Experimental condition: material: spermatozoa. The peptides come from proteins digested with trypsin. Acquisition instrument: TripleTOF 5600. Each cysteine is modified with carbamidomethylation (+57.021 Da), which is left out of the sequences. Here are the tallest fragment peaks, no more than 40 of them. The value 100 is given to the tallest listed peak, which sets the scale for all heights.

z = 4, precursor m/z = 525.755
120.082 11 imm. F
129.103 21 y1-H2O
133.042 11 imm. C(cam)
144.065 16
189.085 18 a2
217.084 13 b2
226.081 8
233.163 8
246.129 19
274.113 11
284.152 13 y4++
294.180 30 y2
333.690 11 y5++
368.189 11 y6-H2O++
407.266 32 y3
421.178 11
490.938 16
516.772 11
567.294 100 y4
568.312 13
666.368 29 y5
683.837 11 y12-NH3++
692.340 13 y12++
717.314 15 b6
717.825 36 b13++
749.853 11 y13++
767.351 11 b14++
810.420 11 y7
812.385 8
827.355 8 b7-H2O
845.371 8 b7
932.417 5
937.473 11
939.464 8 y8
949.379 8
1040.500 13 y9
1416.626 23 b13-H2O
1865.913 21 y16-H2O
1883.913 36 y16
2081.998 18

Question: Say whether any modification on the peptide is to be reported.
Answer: None.

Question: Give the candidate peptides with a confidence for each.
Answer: {"DTEKQDQSKTEGSVCLFK": "99%"}

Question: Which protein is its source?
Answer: A-kinase anchoring protein 4 (AKAP4, A0A286ZWH7), residues 90 to 107.

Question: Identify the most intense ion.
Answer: That peak, m/z 567.294, is y4: the last 4 residues (CLFK), charge 1+.

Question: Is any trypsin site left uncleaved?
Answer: 2, C-terminal to K4 and K9.